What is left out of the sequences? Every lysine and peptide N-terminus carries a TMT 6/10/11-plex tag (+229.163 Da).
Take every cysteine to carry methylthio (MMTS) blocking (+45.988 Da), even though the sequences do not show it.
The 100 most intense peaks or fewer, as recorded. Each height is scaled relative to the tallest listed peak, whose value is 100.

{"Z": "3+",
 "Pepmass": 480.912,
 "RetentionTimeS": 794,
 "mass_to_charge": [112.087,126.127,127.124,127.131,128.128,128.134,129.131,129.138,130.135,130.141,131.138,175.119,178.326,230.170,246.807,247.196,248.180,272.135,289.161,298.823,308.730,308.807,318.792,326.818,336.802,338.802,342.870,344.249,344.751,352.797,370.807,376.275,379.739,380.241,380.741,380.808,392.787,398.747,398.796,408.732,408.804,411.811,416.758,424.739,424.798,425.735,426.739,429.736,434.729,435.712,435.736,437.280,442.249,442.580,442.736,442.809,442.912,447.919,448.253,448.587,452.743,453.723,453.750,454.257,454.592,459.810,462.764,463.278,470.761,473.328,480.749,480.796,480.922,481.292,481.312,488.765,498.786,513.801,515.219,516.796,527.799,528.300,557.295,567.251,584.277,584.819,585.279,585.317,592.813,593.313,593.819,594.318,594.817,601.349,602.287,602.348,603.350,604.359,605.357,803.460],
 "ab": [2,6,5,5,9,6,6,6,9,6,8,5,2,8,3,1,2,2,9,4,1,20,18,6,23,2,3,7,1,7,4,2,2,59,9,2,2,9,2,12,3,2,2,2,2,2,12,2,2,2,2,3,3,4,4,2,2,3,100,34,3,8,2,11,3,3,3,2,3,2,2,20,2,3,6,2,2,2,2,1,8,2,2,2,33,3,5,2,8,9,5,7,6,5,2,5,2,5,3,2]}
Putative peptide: GKDPS[+79.9663]ENR 0.90
Modifications: phosphorylation on S5; Monoisotopic mass: 1439.7176 Da; Share of listed intensity explained: 52%; Organism: Mus musculus
Matched peaks: 448.253 -> p-H3PO4+++ | 380.241 -> b3++ | 448.587 -> p-H3PO4+++ isotope | 584.277 -> y5-H3PO4 | 380.741 -> b3++ isotope | 289.161 -> y2 | 128.128 -> reporter | 130.135 -> reporter | 131.138 -> reporter | 527.799 -> b6-H3PO4++ | 230.170 -> intact tag | 128.134 -> reporter | 126.127 -> reporter | 129.138 -> reporter | 130.141 -> reporter | 129.131 -> reporter | 127.124 -> reporter | 585.279 -> y5-H3PO4 isotope | 127.131 -> reporter | 175.119 -> y1 | 584.819 -> b7-H3PO4++ | 463.278 -> b5-H3PO4++ | 528.300 -> b6-H3PO4++ isotope | 585.317 -> b7-H3PO4++ isotope | 272.135 -> y2-NH3 | 112.087 -> imm(R-NH3)

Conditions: Derived from Mus musculus. Conditions of this sample: strain: C57BL/6J; material: quadriceps muscle; extract: TiO2 phosphopeptide enrichment (acetyl-lysine flow-through); sex: female; mixed groups: young, aged, aged + Corylin, pooled reference. The peptides come from proteins digested with trypsin. MS/MS acquired on Orbitrap Fusion Lumos.